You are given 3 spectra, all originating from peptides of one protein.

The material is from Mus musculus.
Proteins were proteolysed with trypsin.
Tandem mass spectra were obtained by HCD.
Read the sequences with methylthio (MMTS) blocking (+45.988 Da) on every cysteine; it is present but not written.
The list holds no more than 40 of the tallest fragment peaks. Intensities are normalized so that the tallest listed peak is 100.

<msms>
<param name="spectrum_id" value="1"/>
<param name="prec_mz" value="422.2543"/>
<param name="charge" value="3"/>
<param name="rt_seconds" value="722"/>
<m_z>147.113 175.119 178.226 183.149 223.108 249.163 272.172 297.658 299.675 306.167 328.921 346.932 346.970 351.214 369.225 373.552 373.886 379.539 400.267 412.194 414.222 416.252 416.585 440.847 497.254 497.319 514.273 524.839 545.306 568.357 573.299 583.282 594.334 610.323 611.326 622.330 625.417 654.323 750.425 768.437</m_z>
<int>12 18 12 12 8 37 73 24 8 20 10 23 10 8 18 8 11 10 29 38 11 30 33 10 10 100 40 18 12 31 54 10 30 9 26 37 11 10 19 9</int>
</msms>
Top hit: ESGRPIKPPRK
Probability: 99%
Fragment assignments:
| m/z | ion |
|---|---|
| 497.319 | y4 |
| 412.194 | b4-H2O |
| 249.163 | y4^2 |
| 622.330 | b6-H2O |
| 416.585 | precursor-H2O^3+i |
| 568.357 | y10^2 |
| 416.252 | precursor-H2O^3 |
| 400.267 | y3 |
| 750.425 | b7-H2O |
| 524.839 | y9^2 |
| 147.113 | y1 |
| 625.417 | y5 |
| 768.437 | b7 |
| 351.214 | int. PPR |

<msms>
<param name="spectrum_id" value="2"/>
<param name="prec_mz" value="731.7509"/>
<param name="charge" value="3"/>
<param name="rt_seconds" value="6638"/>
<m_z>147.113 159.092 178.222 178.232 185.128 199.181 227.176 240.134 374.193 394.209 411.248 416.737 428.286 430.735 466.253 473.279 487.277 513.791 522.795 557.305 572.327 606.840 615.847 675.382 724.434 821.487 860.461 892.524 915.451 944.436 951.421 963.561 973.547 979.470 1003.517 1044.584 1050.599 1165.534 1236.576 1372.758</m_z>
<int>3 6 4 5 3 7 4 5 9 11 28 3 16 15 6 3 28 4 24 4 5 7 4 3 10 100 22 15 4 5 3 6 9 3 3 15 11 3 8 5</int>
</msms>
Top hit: SLHSAGPPLLAVSAAPPAQPLAK
Probability: 99%
Fragment assignments:
| m/z | ion |
|---|---|
| 821.487 | y8 |
| 411.248 | y8^2 |
| 487.277 | b10^2 |
| 522.795 | b11^2 |
| 860.461 | b9 |
| 428.286 | y4 |
| 1044.584 | b11 |
| 430.735 | b9^2 |
| 892.524 | y9 |
| 1050.599 | y11 |
| 394.209 | int. PPAQ |
| 724.434 | y7 |
| 973.547 | b10 |
| 374.193 | b8^2 |
| 606.840 | b13-H2O^2 |
| 199.181 | int. LL-CO |
| 963.561 | y10 |
| 572.327 | b12^2 |
| 1372.758 | b15 |
| 240.134 | int. AAP |
| 227.176 | int. LL |
| 513.791 | b11-H2O^2 |
| 615.847 | b13^2 |
| 147.113 | y1 |
| 185.128 | int. LA |

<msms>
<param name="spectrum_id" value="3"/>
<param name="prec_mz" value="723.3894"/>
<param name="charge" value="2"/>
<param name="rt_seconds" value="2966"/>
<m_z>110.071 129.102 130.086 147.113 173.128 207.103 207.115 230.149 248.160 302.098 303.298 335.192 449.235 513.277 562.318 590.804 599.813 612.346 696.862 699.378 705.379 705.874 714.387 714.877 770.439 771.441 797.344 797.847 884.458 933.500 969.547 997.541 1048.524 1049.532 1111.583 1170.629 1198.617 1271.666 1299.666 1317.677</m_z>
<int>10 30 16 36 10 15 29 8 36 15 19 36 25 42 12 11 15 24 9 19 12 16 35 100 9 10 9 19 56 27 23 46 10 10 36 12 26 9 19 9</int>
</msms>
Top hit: RLQDVSGQLNSTK
Probability: 99%
Fragment assignments:
| m/z | ion |
|---|---|
| 714.877 | precursor-NH3^2 |
| 884.458 | b8 |
| 997.541 | b9 |
| 513.277 | b4 |
| 1111.583 | b10 |
| 248.160 | y2 |
| 335.192 | y3 |
| 147.113 | y1 |
| 714.387 | precursor-H2O^2 |
| 129.102 | y1-H2O |
| 933.500 | y9 |
| 1198.617 | b11 |
| 449.235 | y4 |
| 612.346 | b5 |
| 969.547 | a9 |
| 699.378 | b6 |
| 1299.666 | b12 |
| 130.086 | y1-NH3 |
| 599.813 | b11^2 |
| 1170.629 | a11 |
| 562.318 | y5 |
| 590.804 | b11-H2O^2 |
| 1049.532 | y10+i |
| 1048.524 | y10 |
| 1271.666 | y12-H2O |
| 230.149 | y2-H2O |

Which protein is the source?
Bromodomain-containing protein 2 (Brd2, Q7JJ13).

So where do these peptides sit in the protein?
SLHSAGPPLLAVSAAPPAQPLAK (252-274), ESGRPIKPPRK (318-328), RLQDVSGQLNSTK (737-749).

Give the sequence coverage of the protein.
Of 798 residues, they cover 47 (6%).